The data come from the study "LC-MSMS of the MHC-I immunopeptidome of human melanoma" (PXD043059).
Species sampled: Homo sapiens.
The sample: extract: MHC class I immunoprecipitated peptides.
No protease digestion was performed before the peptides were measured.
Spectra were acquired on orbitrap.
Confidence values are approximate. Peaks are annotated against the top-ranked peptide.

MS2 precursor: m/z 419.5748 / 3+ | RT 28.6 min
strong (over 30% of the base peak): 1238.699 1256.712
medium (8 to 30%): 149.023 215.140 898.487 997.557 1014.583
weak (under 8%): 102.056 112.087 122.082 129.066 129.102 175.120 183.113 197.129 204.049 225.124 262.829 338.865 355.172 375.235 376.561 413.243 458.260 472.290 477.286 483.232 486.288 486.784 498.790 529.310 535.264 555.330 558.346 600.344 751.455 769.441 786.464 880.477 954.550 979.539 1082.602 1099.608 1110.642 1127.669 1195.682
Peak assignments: 175.120 y1 | 786.464 y6 | 458.260 y7++ | 1014.583 y8 | 338.865 y8+++ | 1127.669 y9 | 376.561 y9+++ | 477.286 b8++ | 1082.602 b9 | 769.441 y6-NH3 | 898.487 y7-NH3 | 997.557 y8-NH3 | 498.790 y8-H2O++ | 1110.642 y9-NH3 | 555.330 y9-H2O++ | 225.124 b2-H2O | 102.056 a1 | 215.140 a2 | 1256.712 precursor | 112.087 imm R-NH3
Sequence: EIVERVARER
Certainty: confident, 99%
Molecular formula: C52H93N19O17; Monoisotopic mass: 1255.6997 Da; Mass error: +2.3 ppm; Explained intensity: 59%; Bonds covered: 6 of 9; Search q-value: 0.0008; Species: Homo sapiens; Precursor neutral mass: 1255.703 Da; Order not shown by the fragments: R5-R8